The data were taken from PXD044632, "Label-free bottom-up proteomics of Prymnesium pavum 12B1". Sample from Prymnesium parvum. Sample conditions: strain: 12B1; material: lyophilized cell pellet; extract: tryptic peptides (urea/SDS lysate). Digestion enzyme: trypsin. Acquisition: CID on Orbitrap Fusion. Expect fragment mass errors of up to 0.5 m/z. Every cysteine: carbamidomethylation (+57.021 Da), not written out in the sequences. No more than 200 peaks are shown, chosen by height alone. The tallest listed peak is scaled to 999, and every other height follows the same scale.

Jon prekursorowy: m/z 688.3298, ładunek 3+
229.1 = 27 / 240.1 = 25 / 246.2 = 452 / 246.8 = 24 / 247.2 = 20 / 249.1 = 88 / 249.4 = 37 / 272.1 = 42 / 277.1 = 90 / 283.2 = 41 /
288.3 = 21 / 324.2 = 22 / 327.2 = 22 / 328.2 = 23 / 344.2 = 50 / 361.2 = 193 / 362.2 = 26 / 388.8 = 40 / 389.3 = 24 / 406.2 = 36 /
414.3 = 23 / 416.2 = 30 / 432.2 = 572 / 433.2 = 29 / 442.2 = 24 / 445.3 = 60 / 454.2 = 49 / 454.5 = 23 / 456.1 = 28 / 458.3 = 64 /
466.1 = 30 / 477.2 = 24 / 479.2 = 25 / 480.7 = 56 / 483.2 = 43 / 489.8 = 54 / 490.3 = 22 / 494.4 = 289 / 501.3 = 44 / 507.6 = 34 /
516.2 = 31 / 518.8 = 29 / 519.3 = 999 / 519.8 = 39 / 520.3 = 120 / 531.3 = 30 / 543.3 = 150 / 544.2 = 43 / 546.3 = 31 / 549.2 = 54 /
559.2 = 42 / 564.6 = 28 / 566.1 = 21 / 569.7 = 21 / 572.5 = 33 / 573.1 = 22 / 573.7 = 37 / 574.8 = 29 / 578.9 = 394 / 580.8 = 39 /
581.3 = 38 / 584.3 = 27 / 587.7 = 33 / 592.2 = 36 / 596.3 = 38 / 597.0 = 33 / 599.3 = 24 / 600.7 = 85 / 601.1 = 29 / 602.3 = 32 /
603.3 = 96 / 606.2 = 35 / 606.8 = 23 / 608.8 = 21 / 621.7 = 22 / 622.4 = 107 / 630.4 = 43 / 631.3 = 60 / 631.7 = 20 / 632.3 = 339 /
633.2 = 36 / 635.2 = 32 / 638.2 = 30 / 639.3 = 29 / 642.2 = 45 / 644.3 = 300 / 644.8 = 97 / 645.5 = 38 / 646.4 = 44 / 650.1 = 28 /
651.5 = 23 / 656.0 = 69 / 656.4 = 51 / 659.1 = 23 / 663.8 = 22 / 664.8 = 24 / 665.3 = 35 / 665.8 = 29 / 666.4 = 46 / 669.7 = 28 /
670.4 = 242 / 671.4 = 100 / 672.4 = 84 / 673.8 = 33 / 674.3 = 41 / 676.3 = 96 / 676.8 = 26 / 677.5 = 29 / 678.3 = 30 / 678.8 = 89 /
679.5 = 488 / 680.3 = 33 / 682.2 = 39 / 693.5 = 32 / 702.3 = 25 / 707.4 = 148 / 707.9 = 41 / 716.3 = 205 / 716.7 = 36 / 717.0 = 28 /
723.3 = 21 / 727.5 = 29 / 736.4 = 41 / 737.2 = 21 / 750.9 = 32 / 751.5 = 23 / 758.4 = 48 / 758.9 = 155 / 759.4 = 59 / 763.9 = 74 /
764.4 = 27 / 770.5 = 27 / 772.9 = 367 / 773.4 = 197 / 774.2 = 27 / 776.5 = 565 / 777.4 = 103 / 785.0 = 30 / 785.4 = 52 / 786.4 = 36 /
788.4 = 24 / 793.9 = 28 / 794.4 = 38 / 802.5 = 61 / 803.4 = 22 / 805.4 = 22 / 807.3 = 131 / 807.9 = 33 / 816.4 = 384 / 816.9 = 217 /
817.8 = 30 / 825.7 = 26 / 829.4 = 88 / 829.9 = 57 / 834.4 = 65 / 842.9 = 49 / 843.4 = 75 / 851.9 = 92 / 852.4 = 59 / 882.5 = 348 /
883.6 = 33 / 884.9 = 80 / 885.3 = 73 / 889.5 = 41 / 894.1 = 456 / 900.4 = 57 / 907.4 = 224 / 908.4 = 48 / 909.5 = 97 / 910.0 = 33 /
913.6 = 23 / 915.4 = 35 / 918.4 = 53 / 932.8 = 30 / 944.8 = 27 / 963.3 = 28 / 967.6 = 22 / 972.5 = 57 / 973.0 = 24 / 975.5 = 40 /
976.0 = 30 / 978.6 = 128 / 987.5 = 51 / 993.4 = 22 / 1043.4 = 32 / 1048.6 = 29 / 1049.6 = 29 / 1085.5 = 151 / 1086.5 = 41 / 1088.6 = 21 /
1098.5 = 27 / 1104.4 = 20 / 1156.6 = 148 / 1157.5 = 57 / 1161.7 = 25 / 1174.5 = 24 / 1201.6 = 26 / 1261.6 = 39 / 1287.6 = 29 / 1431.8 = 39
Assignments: y2 = 246.2, a2 = 249.1, b2 = 277.1, y3 = 361.2, y3 13C = 362.2, b3 = 406.2, y4 = 432.2, y4 13C = 433.2, b4 = 477.2, y5 = 519.3, b10++ = 543.3, b11++ = 578.9, b5 = 592.2, y6 = 632.3, y6 13C = 633.2, b12++ = 644.3, b13-H2O++ = 678.8, b14-H2O++ = 707.4, b14++ = 716.3, b15++ = 772.9, y8 = 776.5, y8 13C = 777.4, b16-H2O++ = 807.3, b7 or b16++ = 816.4, y17++ = 829.4, b17++ = 851.9, y18++ = 894.1, y9 = 907.4, y9 13C = 908.4, b18++ = 909.5, b8 = 915.4, b9 = 972.5, y10 = 978.6, b10 = 1085.5, b10 13C = 1086.5, b11 = 1156.6, b11 13C = 1157.5, b12 = 1287.6
First choice: IYEADSHVGIAMSGLSADAR
Certainty: confident, 99%
Other possibilities: none in contention
Molecular formula: C87H139N25O31S | Precursor error: -5.5 ppm | Bond coverage: 14 of 19 | Neutral mass: 2061.968 Da